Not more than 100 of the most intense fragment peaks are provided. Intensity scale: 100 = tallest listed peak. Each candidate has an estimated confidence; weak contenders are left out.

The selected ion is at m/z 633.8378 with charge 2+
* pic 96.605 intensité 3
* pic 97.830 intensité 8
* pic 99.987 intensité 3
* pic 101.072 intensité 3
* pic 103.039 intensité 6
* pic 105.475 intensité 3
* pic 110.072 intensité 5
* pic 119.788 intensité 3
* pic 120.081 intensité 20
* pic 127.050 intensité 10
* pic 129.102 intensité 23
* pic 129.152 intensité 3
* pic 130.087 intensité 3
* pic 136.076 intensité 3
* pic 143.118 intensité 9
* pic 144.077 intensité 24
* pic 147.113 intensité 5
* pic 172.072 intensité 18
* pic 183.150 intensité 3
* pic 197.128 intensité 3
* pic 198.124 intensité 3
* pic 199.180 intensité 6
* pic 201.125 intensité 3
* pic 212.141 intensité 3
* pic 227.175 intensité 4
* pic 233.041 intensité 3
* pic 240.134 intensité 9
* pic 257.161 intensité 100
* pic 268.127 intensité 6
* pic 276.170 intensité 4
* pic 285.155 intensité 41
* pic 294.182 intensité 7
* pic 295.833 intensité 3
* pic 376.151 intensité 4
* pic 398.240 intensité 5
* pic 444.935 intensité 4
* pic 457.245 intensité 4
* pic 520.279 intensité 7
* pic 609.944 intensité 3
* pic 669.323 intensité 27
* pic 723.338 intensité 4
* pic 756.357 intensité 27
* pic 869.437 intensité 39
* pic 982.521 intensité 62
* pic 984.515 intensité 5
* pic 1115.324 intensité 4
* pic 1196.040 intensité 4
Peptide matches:
- (cam)-NIILSPDYFK (prob. 85%)
- something unlisted (prob. 15%)
Modifications: carbamidomethylation on the N-terminus; Calculated mass: 1265.6656 Da; Error: -3.6 ppm; Matched intensity: 79%; Backbone bonds with an ion: 8 of 9; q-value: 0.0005; From protein: Peptidase T (pepT, A0A1M5PV13); Residues the ladder does not order: P6-D7
Peak annotations: 120.081 -> Imm-F; 129.102 -> y(1)-H2O; 130.087 -> y(1)-NH3; 136.076 -> Imm-Y; 144.077 -> a(1); 147.113 -> y(1); 172.072 -> b(1); 199.180 -> internal-II-CO; 201.125 -> internal-LS; 227.175 -> internal-II; 257.161 -> a(2); 268.127 -> b(2)-NH3; 276.170 -> y(2)-H2O; 285.155 -> b(2); 294.182 -> y(2); 376.151 -> internal-PDY; 398.240 -> b(3); 457.245 -> y(3); 669.323 -> y(5); 756.357 -> y(6); 869.437 -> y(7); 982.521 -> y(8)

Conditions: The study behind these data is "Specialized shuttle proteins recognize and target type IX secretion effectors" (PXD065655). Source organism: Flavobacterium johnsoniae. Conditions of this sample: strain: CJ1827 (streptomycin-resistant derivative of ATCC 17061); material: cell lysate; medium: Casitone Yeast Extract (CYE); extract: anti-GFP co-immunoprecipitation after DSSO cross-linking. Enzymatic digestion was performed using trypsin. Instrument used: Q Exactive Plus. Where isotope peaks gave a fragment's charge, it was converted to its singly charged m/z.